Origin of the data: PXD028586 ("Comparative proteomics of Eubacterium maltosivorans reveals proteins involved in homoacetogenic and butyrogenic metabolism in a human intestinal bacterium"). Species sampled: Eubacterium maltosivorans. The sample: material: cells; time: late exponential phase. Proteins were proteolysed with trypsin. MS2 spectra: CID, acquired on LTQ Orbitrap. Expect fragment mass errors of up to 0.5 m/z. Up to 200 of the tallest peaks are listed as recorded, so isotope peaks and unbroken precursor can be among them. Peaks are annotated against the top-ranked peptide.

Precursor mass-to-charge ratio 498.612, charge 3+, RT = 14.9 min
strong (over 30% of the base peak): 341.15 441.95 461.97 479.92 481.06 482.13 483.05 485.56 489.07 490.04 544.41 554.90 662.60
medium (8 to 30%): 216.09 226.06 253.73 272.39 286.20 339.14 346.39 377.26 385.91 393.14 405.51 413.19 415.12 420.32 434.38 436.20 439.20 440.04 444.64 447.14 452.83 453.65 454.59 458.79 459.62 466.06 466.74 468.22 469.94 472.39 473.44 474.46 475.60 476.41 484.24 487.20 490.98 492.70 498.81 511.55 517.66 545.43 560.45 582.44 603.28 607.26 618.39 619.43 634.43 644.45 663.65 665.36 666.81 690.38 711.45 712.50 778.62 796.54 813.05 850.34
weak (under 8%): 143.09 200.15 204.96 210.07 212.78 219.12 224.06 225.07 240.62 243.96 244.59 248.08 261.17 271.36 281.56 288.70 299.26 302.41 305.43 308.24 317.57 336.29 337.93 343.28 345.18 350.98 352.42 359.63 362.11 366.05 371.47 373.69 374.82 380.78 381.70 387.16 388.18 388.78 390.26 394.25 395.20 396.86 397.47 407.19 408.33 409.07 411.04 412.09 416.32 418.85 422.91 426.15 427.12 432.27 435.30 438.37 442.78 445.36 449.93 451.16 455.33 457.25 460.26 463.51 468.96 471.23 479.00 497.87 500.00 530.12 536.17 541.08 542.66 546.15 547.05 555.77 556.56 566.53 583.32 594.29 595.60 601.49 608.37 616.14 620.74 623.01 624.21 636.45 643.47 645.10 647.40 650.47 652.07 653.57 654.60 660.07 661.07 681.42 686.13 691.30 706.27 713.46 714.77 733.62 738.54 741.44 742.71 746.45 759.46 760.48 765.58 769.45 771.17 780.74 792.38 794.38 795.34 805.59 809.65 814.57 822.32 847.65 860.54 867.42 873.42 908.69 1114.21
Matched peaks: 473.44 is y4, 544.41 is y5, 681.42 is y6, 405.51 is y8(2+), 490.04 is y10(2+), 554.90 is y11(2+), 413.19 is y12(3+), 662.60 is y13(2+), 441.95 is y13(3+), 479.92 is y14(3+), 511.55 is b11(2+), 341.15 is y6(2+) or b11(3+), 492.70 is precursor-H2O(3+)
Peptide matches:
1) GISKEAVGAHAANIR (prob. 99%)
Calculated mass: 1492.8110 Da; Intensity explained: 23%; Bond coverage: 9 of 14; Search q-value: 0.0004; Species: Eubacterium maltosivorans; Precursor neutral mass: 1492.814 Da; Stretches of unproven order: A6-V7, G8-A9, A12-R15